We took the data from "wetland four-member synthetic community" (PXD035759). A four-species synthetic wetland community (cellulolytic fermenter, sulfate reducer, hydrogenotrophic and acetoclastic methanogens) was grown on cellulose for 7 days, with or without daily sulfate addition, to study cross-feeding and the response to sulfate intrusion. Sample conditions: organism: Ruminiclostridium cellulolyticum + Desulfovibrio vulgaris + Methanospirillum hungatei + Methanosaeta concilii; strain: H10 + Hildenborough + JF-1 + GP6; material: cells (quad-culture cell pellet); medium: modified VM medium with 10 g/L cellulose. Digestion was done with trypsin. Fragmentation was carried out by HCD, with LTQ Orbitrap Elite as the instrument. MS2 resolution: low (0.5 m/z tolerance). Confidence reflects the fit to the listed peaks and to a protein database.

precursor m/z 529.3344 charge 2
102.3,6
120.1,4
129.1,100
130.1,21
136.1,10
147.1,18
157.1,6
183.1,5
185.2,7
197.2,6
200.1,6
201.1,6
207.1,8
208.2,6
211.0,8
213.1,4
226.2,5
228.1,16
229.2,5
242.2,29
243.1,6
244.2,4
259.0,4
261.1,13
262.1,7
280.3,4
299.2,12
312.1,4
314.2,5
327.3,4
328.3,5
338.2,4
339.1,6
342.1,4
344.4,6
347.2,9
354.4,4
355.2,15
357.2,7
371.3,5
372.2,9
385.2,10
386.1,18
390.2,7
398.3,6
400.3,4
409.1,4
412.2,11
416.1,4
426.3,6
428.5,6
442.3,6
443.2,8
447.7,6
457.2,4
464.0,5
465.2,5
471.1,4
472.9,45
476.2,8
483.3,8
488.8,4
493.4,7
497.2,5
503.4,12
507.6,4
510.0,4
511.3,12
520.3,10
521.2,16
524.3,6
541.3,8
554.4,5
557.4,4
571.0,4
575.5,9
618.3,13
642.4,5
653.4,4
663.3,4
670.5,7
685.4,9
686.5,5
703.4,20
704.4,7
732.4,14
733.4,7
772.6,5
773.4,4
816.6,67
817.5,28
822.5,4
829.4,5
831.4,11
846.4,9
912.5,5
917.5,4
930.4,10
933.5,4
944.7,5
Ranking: {"LKIQVESLK": "99%"}
PTMs: none; Theoretical neutral mass: 1056.6543 Da; Error: -0.0 ppm; Matched intensity: 42%; Bond coverage: 7 of 8; Protein match: Heat shock protein Hsp90 (Ccel_0492, B8I6I2)
Marked peaks:
- 129.1: y(1)-H2O
- 147.1: y(1)
- 242.2: b(2)
- 327.3: a(3)
- 338.2: b(3)-NH3
- 347.2: y(3)
- 355.2: b(3)
- 472.9: y(8)++
- 476.2: y(4)
- 483.3: b(4)
- 520.3: precursor-H2O++
- 557.4: y(5)-H2O
- 575.5: y(5)
- 685.4: y(6)-H2O
- 703.4: y(6)
- 704.4: y(6) 13C
- 816.6: y(7)
- 817.5: y(7) 13C
- 944.7: y(8)